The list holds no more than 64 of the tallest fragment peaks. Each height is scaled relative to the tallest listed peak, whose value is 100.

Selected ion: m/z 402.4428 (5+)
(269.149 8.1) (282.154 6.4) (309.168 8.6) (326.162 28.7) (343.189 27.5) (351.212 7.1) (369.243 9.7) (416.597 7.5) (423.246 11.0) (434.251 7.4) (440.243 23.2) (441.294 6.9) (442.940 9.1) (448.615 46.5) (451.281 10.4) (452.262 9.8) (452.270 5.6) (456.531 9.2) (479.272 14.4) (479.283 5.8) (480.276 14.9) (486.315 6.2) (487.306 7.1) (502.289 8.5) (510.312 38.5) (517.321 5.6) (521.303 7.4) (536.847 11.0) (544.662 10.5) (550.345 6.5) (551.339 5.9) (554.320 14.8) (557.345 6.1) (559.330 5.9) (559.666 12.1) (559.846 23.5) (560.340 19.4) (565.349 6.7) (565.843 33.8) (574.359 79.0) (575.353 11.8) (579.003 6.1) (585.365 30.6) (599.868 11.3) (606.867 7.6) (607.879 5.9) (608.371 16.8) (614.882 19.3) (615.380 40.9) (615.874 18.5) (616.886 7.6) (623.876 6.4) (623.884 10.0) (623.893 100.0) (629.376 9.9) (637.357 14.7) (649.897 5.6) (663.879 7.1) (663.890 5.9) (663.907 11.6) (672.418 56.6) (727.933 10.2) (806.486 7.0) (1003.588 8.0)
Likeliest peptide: WRPPQPVKGRVVRASFK
Assignment confidence: 0.99
Modified residues: none
Chemical formula: C93H150N30O20
Monoisotopic mass: 2007.1643 Da
Mass error: +6.6 ppm
Explained intensity: 55%
Species: Mus musculus
Neutral mass: 2007.178 Da
Assignments: {"y11^2": 623.893, "y10^2": 574.359, "y12^2": 672.418, "y12^3": 448.615, "y11-NH3^2": 615.380, "y9^2": 510.312, "y10-NH3^2": 565.843, "b2-NH3": 326.162, "b2": 343.189, "b3": 440.243, "y11-H2O^2": 614.882, "int. RPPQ": 479.272, "y12-NH3^2": 663.907, "y13-NH3^2": 727.933, "b4^2": 269.149, "y7": 806.486, "int. VKGR": 441.294, "y10-H2O^2": 565.349}

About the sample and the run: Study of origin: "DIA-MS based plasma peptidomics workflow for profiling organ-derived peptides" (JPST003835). Taxonomy: Mus musculus. Recorded for this sample: material: liver; extract: endogenous peptide extract. The experiment did not involve protease digestion of the sample. Data were collected on timsTOF HT.